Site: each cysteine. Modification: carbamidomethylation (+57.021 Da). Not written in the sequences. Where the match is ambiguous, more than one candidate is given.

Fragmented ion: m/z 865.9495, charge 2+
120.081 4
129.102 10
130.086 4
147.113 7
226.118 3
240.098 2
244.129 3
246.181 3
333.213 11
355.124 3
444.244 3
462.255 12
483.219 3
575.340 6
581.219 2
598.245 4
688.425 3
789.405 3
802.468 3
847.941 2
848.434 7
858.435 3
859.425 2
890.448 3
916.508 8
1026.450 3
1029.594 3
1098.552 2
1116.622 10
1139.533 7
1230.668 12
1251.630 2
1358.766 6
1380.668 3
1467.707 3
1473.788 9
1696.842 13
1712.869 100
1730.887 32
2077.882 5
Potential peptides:
1. QEDKNSLNNLIESVK, very high
Modified residues: none
Elemental formula: C72H123N21O28
Theoretical neutral mass: 1729.8846 Da
Error: -0.1 ppm
Matched intensity: 54%
Backbone bonds with an ion: 13 of 14
Protein: 60S ribosomal protein L7a (NEMVEDRAFT_v1g236492, A7RN14)
Taxon: Nematostella vectensis
Ions assigned: y1-H2O 129.102, y1-NH3 130.086, y1 147.113, b2-H2O 240.098, int(DK) 244.129, y2 246.181, y3 333.213, b3-H2O 355.124, y4-H2O 444.244, y4 462.255, b4-H2O 483.219, y5 575.340, b5-NH3 598.245, y6 688.425, y7 802.468, y8 916.508, b9-NH3 1026.450, y9 1029.594, y10 1116.622, b10-NH3 1139.533, y11 1230.668, b11-H2O 1251.630, y12 1358.766, b12-H2O 1380.668, b13-H2O 1467.707, y13 1473.788, precursor 1730.887

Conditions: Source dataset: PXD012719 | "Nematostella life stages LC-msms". This sample is of Nematostella vectensis origin. Proteins were digested with trypsin. Which instrument? Q Exactive. Peaks come from MaxQuant's processed lists, in which most multiply charged fragments are given as 1+.